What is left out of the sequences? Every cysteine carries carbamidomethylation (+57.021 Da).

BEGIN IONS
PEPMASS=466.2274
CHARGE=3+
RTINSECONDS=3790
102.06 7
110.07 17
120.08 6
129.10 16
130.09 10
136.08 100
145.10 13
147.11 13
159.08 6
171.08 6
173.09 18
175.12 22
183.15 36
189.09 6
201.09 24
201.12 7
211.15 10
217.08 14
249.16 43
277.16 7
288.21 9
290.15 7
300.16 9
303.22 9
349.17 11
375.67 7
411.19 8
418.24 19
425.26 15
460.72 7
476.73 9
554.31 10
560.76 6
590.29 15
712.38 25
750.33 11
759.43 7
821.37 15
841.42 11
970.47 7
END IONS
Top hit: PLTDEEGTEHLR - 0.90
Modified residues: none; Formula: C58H93N17O23; Theoretical neutral mass: 1395.6630 Da; Precursor error: -1.9 ppm; Explained intensity: 30%; Protein: Aryl hydrocarbon receptor (AHR, P35869); Protein positions: 385-396; Organism: Homo sapiens; Observed mass: 1395.660 Da
Assigned peaks:
175.12  y1
288.21  y2
425.26  y3
554.31  y4
712.38  y6
841.42  y7
970.47  y8
211.15  b2
476.73  y8-H2O++
183.15  a2
102.06  E immonium
110.07  H immonium
Likely also present: YLAEVACGDDRK (3+), giving y1 147.11, b2 277.16, y2 303.22, y3 418.24, y5 590.29, y6 750.33, y7 821.37

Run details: Organism of origin: Homo sapiens. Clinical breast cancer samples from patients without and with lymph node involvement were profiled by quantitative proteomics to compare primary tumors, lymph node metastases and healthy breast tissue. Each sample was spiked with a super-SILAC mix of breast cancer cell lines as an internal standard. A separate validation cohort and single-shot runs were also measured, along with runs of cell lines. Sample details: material: cell line. Protein digestion was performed with trypsin. Ion dissociation was performed by HCD.